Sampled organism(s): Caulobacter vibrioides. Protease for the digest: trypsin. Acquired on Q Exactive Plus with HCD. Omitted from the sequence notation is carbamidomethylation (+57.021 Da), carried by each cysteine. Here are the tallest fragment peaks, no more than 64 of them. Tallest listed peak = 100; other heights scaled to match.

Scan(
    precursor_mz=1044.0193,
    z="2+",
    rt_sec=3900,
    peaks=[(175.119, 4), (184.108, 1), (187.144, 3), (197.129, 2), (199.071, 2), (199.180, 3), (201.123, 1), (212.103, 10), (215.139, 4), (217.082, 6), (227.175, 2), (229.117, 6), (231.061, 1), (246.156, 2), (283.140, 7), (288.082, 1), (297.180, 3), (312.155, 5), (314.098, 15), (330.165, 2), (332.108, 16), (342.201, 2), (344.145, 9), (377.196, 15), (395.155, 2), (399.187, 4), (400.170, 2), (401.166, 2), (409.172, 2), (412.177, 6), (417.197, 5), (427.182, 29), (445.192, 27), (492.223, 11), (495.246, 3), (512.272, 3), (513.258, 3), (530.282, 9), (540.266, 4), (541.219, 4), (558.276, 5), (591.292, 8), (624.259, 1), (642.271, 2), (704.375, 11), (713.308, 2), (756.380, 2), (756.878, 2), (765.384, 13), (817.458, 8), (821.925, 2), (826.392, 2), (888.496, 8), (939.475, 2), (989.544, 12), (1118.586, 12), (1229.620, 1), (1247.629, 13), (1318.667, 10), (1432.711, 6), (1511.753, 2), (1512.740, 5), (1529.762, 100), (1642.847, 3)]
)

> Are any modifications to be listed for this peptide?
None.

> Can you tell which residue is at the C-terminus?
R, that is, arginine.

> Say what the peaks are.
175.119 -> y1 +R, 246.156 -> y2 +A, 377.196 -> y3 +M, 492.223 -> y4 +D, 591.292 -> y5 +V, 704.375 -> y6 +L, 817.458 -> y7 +L, 888.496 -> y8 +A, 989.544 -> y9 +T, 1118.586 -> y10 +E, 1247.629 -> y11 +E, 1318.667 -> y12 +A, 1432.711 -> y13 +N, 1529.762 -> y14 +P, 765.384 -> y14++, 1642.847 -> y15 +L, 821.925 -> y15++, 229.117 -> b2 +ID, 344.145 -> b3 +D, 445.192 -> b4 +T, 558.276 -> b5 +L, 1229.620 -> y11-H2O, 1511.753 -> y14-H2O, 1512.740 -> y14-NH3, 756.380 -> y14-H2O++, 756.878 -> y14-NH3++, 427.182 -> b4-H2O, 540.266 -> b5-H2O, 201.123 -> a2, 417.197 -> a4, 530.282 -> a5, 184.108 -> internal-PN-CO, 187.144 -> internal-TL-CO, 197.129 -> internal-TL-H2O, 199.071 -> internal-DT-H2O, 199.180 -> internal-LL-CO, 212.103 -> internal-PN, 215.139 -> internal-TL, 217.082 -> internal-DT, 227.175 -> internal-LL, 231.061 -> internal-DD, 283.140 -> internal-PNA, 312.155 -> internal-DTL-H2O, 314.098 -> internal-DDT-H2O, 330.165 -> internal-DTL, 332.108 -> internal-DDT, 642.271 -> internal-PNAEET

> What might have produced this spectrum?
#1 IDDTLPNAEETALLVDMAR, 0.99

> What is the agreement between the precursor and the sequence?
Calculation gives m/z 1044.0199, hence an error of -0.6 ppm.

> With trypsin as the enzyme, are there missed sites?
There are none.

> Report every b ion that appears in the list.
b2, b3, b4 and b5.